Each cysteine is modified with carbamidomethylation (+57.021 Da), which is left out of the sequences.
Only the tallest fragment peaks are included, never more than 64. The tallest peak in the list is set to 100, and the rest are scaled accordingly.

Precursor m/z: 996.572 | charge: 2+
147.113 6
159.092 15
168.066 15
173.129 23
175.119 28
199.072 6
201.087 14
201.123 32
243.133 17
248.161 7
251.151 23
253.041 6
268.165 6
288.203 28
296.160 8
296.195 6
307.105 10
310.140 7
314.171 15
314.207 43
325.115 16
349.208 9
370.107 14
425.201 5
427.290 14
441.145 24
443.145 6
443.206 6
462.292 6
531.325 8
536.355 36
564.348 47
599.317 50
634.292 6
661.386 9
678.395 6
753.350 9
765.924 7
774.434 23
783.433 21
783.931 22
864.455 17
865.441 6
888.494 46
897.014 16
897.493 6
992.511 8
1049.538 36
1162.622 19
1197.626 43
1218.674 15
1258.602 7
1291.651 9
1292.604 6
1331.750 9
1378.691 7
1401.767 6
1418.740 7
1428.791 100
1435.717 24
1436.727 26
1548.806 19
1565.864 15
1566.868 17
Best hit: TVLLHPDSELLLQALTTK (prob. 99%)
Chemical formula: C90H154N22O28
Intensity explained: 44%
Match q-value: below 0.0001
Residues the ladder does not order: T1-V2, P6-E9, Q13-A14
Interpreted peaks: 147.113 y1, 248.161 y2, 349.208 y3, 462.292 y4, 661.386 y6, 1428.791 y13, 1565.864 y14, 783.433 y14 2+, 201.123 b2, 314.207 b3, 427.290 b4, 564.348 b5, 992.511 b9, 1218.674 b11, 1331.750 b12, 765.924 b14 2+, 1548.806 y14-NH3, 774.434 y14-H2O 2+, 296.195 b3-H2O, 173.129 a2, 536.355 a5, 783.931 y14 2+ 13C, 1566.868 y14 13C

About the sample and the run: Species: Nematostella vectensis. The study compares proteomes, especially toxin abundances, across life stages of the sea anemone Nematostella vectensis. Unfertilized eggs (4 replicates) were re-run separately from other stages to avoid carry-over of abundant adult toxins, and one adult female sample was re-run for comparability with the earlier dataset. The proteins were cleaved with trypsin. Instrument: Q Exactive, HCD.